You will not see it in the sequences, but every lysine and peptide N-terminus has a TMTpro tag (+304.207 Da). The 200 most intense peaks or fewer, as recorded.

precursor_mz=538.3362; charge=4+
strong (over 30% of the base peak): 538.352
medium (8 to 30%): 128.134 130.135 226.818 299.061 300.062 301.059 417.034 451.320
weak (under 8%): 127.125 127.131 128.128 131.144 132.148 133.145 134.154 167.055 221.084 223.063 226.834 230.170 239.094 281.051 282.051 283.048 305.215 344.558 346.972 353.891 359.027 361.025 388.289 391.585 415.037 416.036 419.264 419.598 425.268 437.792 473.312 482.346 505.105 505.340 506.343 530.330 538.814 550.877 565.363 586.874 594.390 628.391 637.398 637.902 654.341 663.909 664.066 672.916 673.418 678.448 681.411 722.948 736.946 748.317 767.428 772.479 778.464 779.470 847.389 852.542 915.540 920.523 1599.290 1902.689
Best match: HKANLTAQINK
Match confidence: 99%
Runners-up: none in contention
Modified residues: only the fixed ones
Elemental formula: C77[13C]21H167N21[15N]6O25
Mass error: +0.2 ppm
Matched intensity: 29%
Bond coverage: 9 of 10
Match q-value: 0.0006
Order not shown by the fragments: H1-K2
Peak annotations: 451.320 is y(1), 565.363 is y(2), 678.448 is y(3), 437.792 is b(2) 2+, 473.312 is b(3) 2+, 530.330 is b(4) 2+, 353.891 is b(4) 3+, 586.874 is b(5) 2+, 391.585 is b(5) 3+, 637.398 is b(6) 2+, 425.268 is b(6) 3+, 672.916 is b(7) 2+, 736.946 is b(8) 2+, 628.391 is b(6)-H2O 2+, 663.909 is b(7)-H2O 2+, 305.215 is whole tag, 127.125 is reporter ion, 127.131 is reporter ion, 128.128 is reporter ion, 128.134 is reporter ion, 130.135 is reporter ion, 131.144 is reporter ion, 132.148 is reporter ion, 133.145 is reporter ion, 134.154 is reporter ion, 637.902 is b(6) 2+ 13C, 673.418 is b(7) 2+ 13C

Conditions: Proteins were cut into peptides with trypsin. Data acquired on Orbitrap Fusion Lumos.